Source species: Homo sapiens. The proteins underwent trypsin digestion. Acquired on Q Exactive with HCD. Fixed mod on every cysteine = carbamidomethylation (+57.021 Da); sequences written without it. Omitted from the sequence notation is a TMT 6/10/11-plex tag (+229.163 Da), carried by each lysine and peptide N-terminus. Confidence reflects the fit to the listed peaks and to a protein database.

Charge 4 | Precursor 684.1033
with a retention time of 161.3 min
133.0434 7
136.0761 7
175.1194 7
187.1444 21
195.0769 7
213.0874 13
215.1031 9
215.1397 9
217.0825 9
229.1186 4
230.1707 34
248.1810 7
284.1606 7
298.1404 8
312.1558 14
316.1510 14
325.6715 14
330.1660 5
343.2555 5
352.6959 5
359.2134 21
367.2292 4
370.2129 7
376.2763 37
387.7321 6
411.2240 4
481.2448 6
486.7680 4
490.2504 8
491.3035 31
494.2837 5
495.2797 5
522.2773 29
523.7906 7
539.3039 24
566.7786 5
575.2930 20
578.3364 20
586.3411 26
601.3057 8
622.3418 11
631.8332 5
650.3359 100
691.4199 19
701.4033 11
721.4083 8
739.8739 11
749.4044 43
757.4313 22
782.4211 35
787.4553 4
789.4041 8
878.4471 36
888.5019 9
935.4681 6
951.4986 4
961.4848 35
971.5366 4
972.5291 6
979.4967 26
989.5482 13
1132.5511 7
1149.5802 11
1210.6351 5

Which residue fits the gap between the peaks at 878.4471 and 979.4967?
The residue mass of threonine (T) is 101.0477, which matches the gap of 101.0496.

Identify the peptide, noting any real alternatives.
#1 EYQVETIVDTLCTNM[+15.9949]LSDK (prob. 0.90)

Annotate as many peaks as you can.
- 376.2763: y1
- 491.3035: y2
- 578.3364: y3
- 691.4199: y4
- 359.2134: b1
- 522.2773: b2
- 650.3359: b3
- 749.4044: b4
- 878.4471: b5
- 979.4967: b6
- 888.5019: y6-64
- 935.4681: y6-17
- 989.5482: y7-64
- 1149.5802: y8-64
- 961.4848: b6-18
- 494.2837: a2
- 622.3418: a3
- 721.4083: a4
- 951.4986: a6
- 187.1444: int(TI-28)
- 215.1031: int(VD)
- 215.1397: int(TI)
- 217.0825: int(DT)
- 229.1186: int(VE)
- 298.1404: int(VDT-18)
- 312.1558: int(VET-18)
- 316.1510: int(VDT)
- 330.1660: int(VET)
- 133.0434: imm(C(cam))
- 136.0761: imm(Y)
- 230.1707: cleaved tag

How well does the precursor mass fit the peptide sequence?
Expected m/z 684.0986; deviation +6.8 ppm.

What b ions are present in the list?
b1, b2, b3, b4, b5 and b6.

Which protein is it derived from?
Cullin-associated NEDD8-dissociated protein 1 (CAND1, Q86VP6), residues 81 to 99.

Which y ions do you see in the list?
y1, y2, y3 and y4.